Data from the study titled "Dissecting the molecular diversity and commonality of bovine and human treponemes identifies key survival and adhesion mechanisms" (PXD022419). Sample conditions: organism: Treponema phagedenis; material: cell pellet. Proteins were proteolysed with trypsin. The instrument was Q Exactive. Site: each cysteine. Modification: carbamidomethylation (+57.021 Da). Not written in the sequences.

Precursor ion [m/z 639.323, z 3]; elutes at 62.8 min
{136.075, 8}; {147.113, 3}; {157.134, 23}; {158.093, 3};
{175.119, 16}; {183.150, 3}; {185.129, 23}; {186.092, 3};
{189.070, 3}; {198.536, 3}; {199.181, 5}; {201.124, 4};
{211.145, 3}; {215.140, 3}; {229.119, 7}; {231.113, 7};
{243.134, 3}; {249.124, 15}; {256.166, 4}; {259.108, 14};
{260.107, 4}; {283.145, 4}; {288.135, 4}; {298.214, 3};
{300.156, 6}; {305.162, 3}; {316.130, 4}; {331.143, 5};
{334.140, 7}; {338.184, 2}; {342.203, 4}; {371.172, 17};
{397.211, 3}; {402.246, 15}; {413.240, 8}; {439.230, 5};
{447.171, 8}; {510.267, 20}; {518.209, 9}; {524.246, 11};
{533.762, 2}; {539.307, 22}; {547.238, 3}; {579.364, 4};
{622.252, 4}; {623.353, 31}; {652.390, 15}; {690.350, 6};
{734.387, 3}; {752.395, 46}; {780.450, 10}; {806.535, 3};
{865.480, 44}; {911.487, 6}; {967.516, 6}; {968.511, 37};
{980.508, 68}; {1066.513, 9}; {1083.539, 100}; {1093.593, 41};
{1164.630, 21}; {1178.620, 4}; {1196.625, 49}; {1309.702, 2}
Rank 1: EFGMAAIIN(deam)GMQLHGGLR
Reliability: secure, 99%
Mods: deamidation on N9
Formula: C83H134N24O24S2
Calculated mass: 1914.9444 Da
Explained intensity: 52%
Bond coverage: 11 of 17
From protein: Transketolase (tkt, A0A0B7GWP7)
Location: 412-429
Measured neutral mass: 1914.947 Da
What each peak is: 157.134 is int AI-CO; 158.093 is y1-NH3; 175.119 is y1; 185.129 is int AI; 189.070 is int GM; 201.124 is int IN(deam)-CO; 229.119 is int IN(deam); 249.124 is a2; 256.166 is int AAI; 259.108 is b2-H2O; 260.107 is int MQ; 298.214 is int AII; 316.130 is b3-H2O; 331.143 is int GMAA; 334.140 is b3; 342.203 is int IIN(deam); 402.246 is y4; 413.240 is int AIIN(deam); 447.171 is b4-H2O; 518.209 is b5-H2O; 533.762 is y10-NH3++; 539.307 is y5; 652.390 is y6; 780.450 is y7; 911.487 is y8; 968.511 is y9; 1066.513 is y10-NH3; 1083.539 is y10; 1196.625 is y11; 1309.702 is y12